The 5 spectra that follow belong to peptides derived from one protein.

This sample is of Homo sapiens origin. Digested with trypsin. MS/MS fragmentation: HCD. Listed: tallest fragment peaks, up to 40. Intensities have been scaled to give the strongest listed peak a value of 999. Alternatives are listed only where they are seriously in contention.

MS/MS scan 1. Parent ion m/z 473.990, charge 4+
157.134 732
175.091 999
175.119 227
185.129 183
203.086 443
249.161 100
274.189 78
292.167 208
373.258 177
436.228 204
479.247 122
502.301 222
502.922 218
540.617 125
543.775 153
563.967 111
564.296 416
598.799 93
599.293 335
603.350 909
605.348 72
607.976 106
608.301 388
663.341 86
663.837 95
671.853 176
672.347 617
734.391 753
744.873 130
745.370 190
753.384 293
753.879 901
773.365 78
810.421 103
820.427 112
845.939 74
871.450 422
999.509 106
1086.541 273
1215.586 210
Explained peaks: 175.119: y1 +R, 274.189: y2 +V, 373.258: y3 +V, 502.301: y4 +E, 603.350: y5 +T, 734.391: y6 +M, 871.450: y7 +H, 436.228: y7++, 999.509: y8 +Q, 1086.541: y9 +S, 543.775: y9++, 1215.586: y10 +Q(+0.98), 608.301: y10++, 672.347: y11++ +K, 753.879: y12++ +Y, 502.922: y12+++, 810.421: y13++ +I, 540.617: y13+++, 845.939: y14++ +A, 564.296: y14+++, 607.976: y15+++ +M, 203.086: b2 +AM, 599.293: y10-H2O++, 663.341: y11-H2O++, 663.837: y11-NH3++, 744.873: y12-H2O++, 745.370: y12-NH3++, 175.091: a2, 157.134: int. AI-CO, 185.129: int. AI, 292.167: int. YK
Possible sequences:
- AMAIYKQ(+0.98)SQHMTEVVR	98%

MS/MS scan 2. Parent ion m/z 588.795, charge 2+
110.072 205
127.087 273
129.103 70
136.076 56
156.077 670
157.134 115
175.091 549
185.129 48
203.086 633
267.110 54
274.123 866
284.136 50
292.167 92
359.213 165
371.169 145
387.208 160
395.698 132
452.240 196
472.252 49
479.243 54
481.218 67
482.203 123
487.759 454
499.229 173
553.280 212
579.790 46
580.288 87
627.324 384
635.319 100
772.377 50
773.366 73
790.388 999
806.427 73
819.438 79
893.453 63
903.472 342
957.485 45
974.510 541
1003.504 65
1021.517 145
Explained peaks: 156.077: y1 +H, 284.136: y2 +Q, 371.169: y3 +S, 499.229: y4 +Q, 627.324: y5 +K, 790.388: y6 +Y, 395.698: y6++, 903.472: y7 +I, 452.240: y7++, 974.510: y8 +A, 487.759: y8++, 553.280: y9++ +M, 203.086: b2 +AM, 274.123: b3 +A, 387.208: b4 +I, 806.427: b7 +YKQ, 893.453: b8 +S, 1021.517: b9 +Q, 267.110: y2-NH3, 481.218: y4-H2O, 482.203: y4-NH3, 772.377: y6-H2O, 773.366: y6-NH3, 957.485: y8-NH3, 479.243: y8-NH3++, 1003.504: b9-H2O, 175.091: a2, 359.213: a4, 579.790: p-H2O++, 580.288: p-NH3++, 157.134: int. AI-CO, 185.129: int. AI, 292.167: int. YK, 472.252: int. KQSQ, 110.072: Imm-H, 136.076: Imm-Y
Possible sequences:
- AMAIYKQSQH	99%

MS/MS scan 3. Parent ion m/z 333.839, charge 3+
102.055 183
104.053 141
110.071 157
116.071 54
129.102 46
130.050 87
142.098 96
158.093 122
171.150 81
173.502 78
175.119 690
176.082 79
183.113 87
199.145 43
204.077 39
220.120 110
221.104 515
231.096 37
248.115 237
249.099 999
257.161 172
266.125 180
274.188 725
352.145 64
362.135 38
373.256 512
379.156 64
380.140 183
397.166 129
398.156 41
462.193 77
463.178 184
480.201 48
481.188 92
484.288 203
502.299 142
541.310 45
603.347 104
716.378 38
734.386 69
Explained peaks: 175.119: y1 +R, 274.188: y2 +V, 373.256: y3 +V, 502.299: y4 +E, 603.347: y5 +T, 734.386: y6 +M, 266.125: b2 +QH, 397.166: b3 +M, 158.093: y1-NH3, 257.161: y2-NH3, 484.288: y4-H2O, 716.378: y6-H2O, 248.115: b2-H2O, 249.099: b2-NH3, 379.156: b3-H2O, 380.140: b3-NH3, 480.201: b4-H2O, 481.188: b4-NH3, 171.150: int. VV-CO, 199.145: int. VV, 231.096: int. TE, 102.055: Imm-E, 104.053: Imm-M, 110.071: Imm-H
Possible sequences:
- QHMTEVVR	99%

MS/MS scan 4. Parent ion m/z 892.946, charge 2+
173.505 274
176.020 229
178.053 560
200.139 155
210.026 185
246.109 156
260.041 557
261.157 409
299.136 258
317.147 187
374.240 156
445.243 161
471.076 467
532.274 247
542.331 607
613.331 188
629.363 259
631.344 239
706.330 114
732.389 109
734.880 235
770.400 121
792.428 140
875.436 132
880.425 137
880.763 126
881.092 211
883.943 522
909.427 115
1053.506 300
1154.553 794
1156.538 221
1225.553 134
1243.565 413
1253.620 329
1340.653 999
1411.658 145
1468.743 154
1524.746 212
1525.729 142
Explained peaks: 261.157: y2 +NK, 374.240: y3 +L, 542.331: y5 +PA, 629.363: y6 +S, 792.428: y7 +Y, 1053.506: y9 +C(+57.02)T, 1154.553: y10 +T, 1253.620: y11 +V, 1340.653: y12 +S, 1468.743: y13 +K, 734.880: y13++, 770.400: y14++ +A, 246.109: b3 +SGT, 317.147: b4 +A, 445.243: b5 +K, 532.274: b6 +S, 631.344: b7 +V, 732.389: b8 +T, 1156.538: b11 +C(+57.02)TY, 1243.565: b12 +S, 1411.658: b14 +PA, 706.330: b14++, 1524.746: b15 +L, 299.136: b4-H2O, 613.331: b7-H2O, 1225.553: b12-H2O, 883.943: p-H2O++, 200.139: int. AK
Possible sequences:
- SGTAKSVTC(+57.02)TYSPALNK	99%

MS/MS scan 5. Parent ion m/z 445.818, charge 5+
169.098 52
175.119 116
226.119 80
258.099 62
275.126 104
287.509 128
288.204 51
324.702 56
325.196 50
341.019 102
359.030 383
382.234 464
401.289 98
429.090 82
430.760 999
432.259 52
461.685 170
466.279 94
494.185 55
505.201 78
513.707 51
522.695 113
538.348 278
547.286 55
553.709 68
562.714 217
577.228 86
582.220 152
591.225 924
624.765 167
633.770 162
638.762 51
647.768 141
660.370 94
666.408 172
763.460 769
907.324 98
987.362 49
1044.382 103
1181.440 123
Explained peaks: 175.119: y1 +R, 288.204: y2 +I, 401.289: y3 +L, 538.348: y4 +H, 666.408: y5 +Q, 763.460: y6 +P, 382.234: y6++, 430.760: y7++ +P, 287.509: y7+++, 466.279: y8++ +A, 275.126: b2 +HH, 461.685: b7++, 505.201: b8++ +S, 562.714: b9++ +D, 1181.440: b10 +G, 591.225: b10++, 647.768: b11++ +L, 325.196: y5-NH3++, 553.709: b9-H2O++, 582.220: b10-H2O++, 638.762: b11-H2O++, 169.098: int. AP, 226.119: int. PQ
Possible sequences:
- HHERC(+57.02)SDSDGLAPPQHLIR	99%

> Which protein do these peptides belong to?
Cellular tumor antigen p53 (TP53, P04637).

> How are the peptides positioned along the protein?
SGTAKSVTCTYSPALNK (116-132), AMAIYKQSQH (159-168), AMAIYKQSQHMTEVVR (159-174), QHMTEVVR (167-174), HHERCSDSDGLAPPQHLIR (178-196).

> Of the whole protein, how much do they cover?
The sequence coverage is 52 of 393 residues, equal to 13%.